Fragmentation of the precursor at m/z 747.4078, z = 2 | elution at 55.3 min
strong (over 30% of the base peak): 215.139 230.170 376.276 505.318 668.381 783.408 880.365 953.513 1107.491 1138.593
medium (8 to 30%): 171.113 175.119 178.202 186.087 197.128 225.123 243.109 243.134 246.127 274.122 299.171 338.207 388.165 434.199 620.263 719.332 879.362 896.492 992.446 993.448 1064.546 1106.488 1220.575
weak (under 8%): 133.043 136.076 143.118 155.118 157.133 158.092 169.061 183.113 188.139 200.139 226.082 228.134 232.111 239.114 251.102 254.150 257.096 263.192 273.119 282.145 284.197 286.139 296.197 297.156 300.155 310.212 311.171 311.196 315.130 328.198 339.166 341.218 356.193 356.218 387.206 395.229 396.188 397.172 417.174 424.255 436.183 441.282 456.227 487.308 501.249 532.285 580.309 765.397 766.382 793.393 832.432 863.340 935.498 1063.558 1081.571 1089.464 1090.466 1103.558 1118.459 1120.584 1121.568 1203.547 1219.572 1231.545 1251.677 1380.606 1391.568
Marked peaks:
376.28 → y1
505.32 → y2
668.38 → y3
783.41 → y4
896.49 → y5
953.51 → y6
1081.57 → y7
1138.59 → y8
1251.68 → y9
243.13 → b2
356.22 → b3
487.31 → y2-H2O
765.40 → y4-H2O
766.38 → y4-NH3
935.50 → y6-H2O
1063.56 → y7-H2O
1064.55 → y7-NH3
532.29 → y7-H2O²⁺
1120.58 → y8-H2O
1121.57 → y8-NH3
225.12 → b2-H2O
338.21 → b3-H2O
395.23 → b4-H2O
580.31 → b6-H2O
215.14 → a2
143.12 → internal-LG-CO
158.09 → internal-GQ-CO
171.11 → internal-LG
186.09 → internal-GQ
243.11 → internal-GQG
284.20 → internal-LLG
286.14 → internal-GID
299.17 → internal-LGQ
356.19 → internal-LGQG
136.08 → imm(Y)
230.17 → intact tag
Peptide: ELLGQGIDYEK[+229.1629]
Reliability: high
Modifications: a TMT 6/10/11-plex tag on K11
Calculated monoisotopic mass: 1492.7976 Da
Error: +2.3 ppm
Intensity explained: 59%
Backbone bonds with an ion: 9 of 10
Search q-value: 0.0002
Species: Mus musculus
Observed mass: 1492.801 Da

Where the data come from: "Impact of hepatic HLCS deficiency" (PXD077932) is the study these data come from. The sample derives from Mus musculus. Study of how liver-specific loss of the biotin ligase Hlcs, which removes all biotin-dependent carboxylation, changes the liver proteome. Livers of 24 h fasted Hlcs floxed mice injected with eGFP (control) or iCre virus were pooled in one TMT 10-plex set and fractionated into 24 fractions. Conditions of this sample: run type: fraction series; material: liver; genotype: Hlcs floxed; time: 24 h fasted; tmt mix: eGFP-injected control and iCre-injected Hlcs liver knockout; fraction: 23. Protease used: trypsin. Acquired on Orbitrap Fusion Lumos with HCD.